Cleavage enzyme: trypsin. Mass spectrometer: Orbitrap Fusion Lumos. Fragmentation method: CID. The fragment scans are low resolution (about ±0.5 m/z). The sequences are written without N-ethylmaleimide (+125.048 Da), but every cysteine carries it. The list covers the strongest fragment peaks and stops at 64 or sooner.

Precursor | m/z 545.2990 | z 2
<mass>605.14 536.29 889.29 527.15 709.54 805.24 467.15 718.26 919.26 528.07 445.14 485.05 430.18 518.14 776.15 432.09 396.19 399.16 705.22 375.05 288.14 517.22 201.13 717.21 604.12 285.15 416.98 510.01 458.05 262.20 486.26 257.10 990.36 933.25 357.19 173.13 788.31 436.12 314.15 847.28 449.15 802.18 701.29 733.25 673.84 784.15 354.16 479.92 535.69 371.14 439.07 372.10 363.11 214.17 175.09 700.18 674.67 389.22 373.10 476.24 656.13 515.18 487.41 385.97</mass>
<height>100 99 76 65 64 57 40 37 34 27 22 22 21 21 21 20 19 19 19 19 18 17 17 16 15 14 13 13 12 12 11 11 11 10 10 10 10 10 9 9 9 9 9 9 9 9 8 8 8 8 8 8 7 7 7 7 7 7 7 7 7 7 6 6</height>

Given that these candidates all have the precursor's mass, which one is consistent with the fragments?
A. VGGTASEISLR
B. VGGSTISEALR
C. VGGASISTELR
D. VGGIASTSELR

Selected: C, VGGASISTELR. The number of matched b and y ions is 10 for A, 9 for B, 17 for C and 12 for D.

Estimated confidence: almost certain
Peak assignments:
ion	m/z
y1	175.09
b3	214.17
a4	257.10
b4	285.15
y2	288.14
b5-H2O	354.16
y3-H2O	399.16
y3	416.98
y9 2+ or b6-H2O	467.15
b6	485.05
y4	518.14
p-H2O 2+	536.29
y5	605.14
y6-H2O	700.18
y6-NH3	701.29
y6	718.26
b9-H2O	784.15
y7-NH3	788.31
b9	802.18
y7	805.24
y9	933.25
y10	990.36